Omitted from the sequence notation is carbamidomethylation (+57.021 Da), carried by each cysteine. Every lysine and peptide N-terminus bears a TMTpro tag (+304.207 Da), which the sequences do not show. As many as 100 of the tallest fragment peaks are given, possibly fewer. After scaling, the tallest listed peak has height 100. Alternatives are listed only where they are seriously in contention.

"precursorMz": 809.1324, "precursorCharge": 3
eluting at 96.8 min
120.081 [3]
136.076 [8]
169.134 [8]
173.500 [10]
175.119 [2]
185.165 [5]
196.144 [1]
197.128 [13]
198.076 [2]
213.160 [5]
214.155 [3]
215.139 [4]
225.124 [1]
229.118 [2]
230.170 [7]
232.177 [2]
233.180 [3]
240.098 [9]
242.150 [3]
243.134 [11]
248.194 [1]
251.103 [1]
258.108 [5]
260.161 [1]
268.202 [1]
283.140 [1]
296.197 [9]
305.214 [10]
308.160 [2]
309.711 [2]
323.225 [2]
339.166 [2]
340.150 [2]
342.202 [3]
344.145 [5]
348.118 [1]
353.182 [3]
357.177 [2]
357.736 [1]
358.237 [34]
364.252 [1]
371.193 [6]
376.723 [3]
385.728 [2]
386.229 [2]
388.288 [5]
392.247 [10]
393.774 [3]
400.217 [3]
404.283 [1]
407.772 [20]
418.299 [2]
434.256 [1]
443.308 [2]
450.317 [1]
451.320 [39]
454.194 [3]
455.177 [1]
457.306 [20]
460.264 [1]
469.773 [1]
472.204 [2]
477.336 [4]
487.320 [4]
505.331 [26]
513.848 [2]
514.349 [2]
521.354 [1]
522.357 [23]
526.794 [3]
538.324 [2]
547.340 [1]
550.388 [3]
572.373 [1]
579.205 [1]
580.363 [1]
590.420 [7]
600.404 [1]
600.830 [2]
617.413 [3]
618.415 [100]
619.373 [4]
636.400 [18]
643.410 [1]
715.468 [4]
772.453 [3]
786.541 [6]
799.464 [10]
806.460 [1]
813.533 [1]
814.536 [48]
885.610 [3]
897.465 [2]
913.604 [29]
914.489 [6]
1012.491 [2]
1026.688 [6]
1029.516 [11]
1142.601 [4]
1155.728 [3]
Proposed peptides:
* SLLPVVLEQLDDYNAK (high)
Theoretical neutral mass: 2424.3761 Da; Share of listed intensity explained: 73%; Measured neutral mass: 2424.375 Da; Residues whose order the peaks leave open: none
Fragment annotation: y1 = 451.320, y2 = 522.357, y3 = 636.400, y4 = 799.464, y5 = 914.489, y6 = 1029.516, y7 = 1142.601, b1 = 392.247, b2 = 505.331, b3 = 618.415, b4 = 715.468, b5 = 814.536, b6 = 913.604, b7 = 1026.688, b8 = 1155.728, y3-NH3 = 619.373, y5-NH3 = 897.465, y6-NH3 = 1012.491, b2-H2O = 487.320, b3-H2O = 600.404, a1 = 364.252, a2 = 477.336, a3 = 590.420, a5 = 786.541, a6 = 885.610, internal PV-CO = 169.134, internal VL-CO = 185.165, internal PV = 197.128, internal VL = 213.160, internal QL-CO = 214.155, internal LE-CO = 215.139, internal LE-H2O = 225.124, internal LD = 229.118, internal EQ-H2O = 240.098, internal QL = 242.150, internal LE = 243.134, internal EQ = 258.108, internal PVV = 296.197, internal VLE = 342.202, internal LDD = 344.145, internal LEQ-H2O = 353.182, internal QLD = 357.177, internal LEQ = 371.193, internal QLDD = 472.204, internal PVVLE = 538.324, imm. Y = 136.076, cleaved tag = 305.214

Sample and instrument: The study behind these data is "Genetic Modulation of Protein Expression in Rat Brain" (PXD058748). The sample derives from Rattus norvegicus. Sample conditions: material: whole brain. Proteolytic enzyme: trypsin. Acquisition: HCD on Orbitrap Fusion.